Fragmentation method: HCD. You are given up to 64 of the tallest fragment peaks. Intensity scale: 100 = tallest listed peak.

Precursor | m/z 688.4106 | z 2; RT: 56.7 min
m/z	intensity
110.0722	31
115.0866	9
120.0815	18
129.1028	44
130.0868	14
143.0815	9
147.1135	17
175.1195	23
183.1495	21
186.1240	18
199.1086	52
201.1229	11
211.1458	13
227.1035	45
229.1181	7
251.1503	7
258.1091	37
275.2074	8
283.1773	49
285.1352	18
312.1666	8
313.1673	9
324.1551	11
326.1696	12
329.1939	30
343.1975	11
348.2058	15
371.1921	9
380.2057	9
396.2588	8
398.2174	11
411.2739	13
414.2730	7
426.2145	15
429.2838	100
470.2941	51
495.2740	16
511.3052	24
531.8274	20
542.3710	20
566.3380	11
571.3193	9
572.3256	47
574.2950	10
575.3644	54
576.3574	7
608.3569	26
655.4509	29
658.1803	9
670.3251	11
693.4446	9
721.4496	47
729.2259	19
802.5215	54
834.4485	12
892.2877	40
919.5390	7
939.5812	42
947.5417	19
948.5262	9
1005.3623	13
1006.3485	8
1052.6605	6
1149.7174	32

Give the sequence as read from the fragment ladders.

The 2+ precursor ion, m/z 688.4106, has neutral mass 1374.807 Da.

y fragments, read from the C-terminus, starting with one water and one proton (19.018):
y1 147.1135: +128.0957 = K
y2 275.2074: +128.0939 = K
y4 429.2838: +154.0764 = possibly G + P
y5 542.3710: +113.0872 = L/I
y6 655.4509: +113.0799 = L/I
y7 802.5215: +147.0706 = F
y8 939.5812: +137.0597 = H
y9 1052.6605: +113.0793 = L/I
y10 1149.7174: +97.0569 = P
Subtract the last y ion from the whole peptide (MH+): 226.10 = possibly E + P

b series | from N-terminus | start H+ (1.007):
b2 227.1035: +226.0962 = possibly E + P
b3 324.1551: +97.0516 = P
b5 574.2950: +250.1399 = possibly H + L/I
b7 834.4485: +260.1535 = possibly F + L/I
b8 947.5417: +113.0932 = L/I

The steps fix (226.0962 Da)PLHFLL(154.0764 Da)KK, where a mass stands for residues that they leave open. Each L may be isoleucine.

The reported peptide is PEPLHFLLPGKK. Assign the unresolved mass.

226.0962 = PE (calculated 226.095)
154.0764 = PG (calculated 154.074)
The whole peptide comes to 1374.802 Da, against 1374.807 measured.

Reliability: 99%
Labelled peaks: 110.0722 = H immonium; 120.0815 = F immonium; 129.1028 = y1-18; 130.0868 = y1-17; 147.1135 = y1; 183.1495 = internal PL-28; 186.1240 = internal GK; 199.1086 = a2; 211.1458 = internal PL; 227.1035 = b2; 251.1503 = internal LH; 275.2074 = y2; 283.1773 = internal PGK; 285.1352 = internal HF; 324.1551 = b3; 348.2058 = internal PLH; 396.2588 = internal LPGK; 398.2174 = internal LHF; 411.2739 = y4-18; 429.2838 = y4; 470.2941 = y8^2+; 495.2740 = internal PLHF; 511.3052 = internal LHFL; 542.3710 = y5; 574.2950 = b5; 575.3644 = y10^2+; 608.3569 = internal PLHFL; 655.4509 = y6; 802.5215 = y7; 834.4485 = b7; 919.5390 = a8; 939.5812 = y8; 947.5417 = b8; 1052.6605 = y9; 1149.7174 = y10